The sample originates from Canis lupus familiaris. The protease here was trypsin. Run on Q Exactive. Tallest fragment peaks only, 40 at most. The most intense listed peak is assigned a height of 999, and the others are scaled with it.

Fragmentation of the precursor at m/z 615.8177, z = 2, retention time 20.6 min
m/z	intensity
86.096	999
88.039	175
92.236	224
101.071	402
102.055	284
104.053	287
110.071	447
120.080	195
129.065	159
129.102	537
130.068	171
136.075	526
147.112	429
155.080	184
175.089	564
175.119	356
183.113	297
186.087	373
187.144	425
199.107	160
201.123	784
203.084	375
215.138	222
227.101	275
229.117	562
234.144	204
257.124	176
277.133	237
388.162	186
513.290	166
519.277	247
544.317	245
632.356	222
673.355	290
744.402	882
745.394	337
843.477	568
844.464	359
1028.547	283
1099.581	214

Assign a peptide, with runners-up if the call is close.
MAGQVAEQLQR
P(correct): 99%

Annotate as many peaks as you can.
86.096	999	immonium L/I
88.039	175	unknown
92.236	224	unknown
101.071	402	immonium Q
102.055	284	immonium E
104.053	287	immonium M
110.071	447	unknown
120.080	195	unknown
129.065	159	unknown
129.102	537	unknown
130.068	171	unknown
136.075	526	unknown
147.112	429	unknown
155.080	184	unknown
175.089	564	a2
175.119	356	y1
183.113	297	unknown
186.087	373	unknown
187.144	425	unknown
199.107	160	unknown
201.123	784	unknown
203.084	375	b2
215.138	222	unknown
227.101	275	unknown
229.117	562	unknown
234.144	204	unknown
257.124	176	internal AGQ
277.133	237	unknown
388.162	186	b4
513.290	166	unknown
519.277	247	unknown
544.317	245	y4
632.356	222	unknown
673.355	290	y5
744.402	882	y6
745.394	337	unknown
843.477	568	y7
844.464	359	unknown
1028.547	283	y9
1099.581	214	y10

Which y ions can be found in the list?
y1, y4, y5, y6, y7, y9 and y10.

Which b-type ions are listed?
b2 and b4.

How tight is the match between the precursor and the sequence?
The error is +1.8 ppm relative to the theoretical m/z of 615.8166.

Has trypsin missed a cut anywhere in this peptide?
Missed cleavages: none.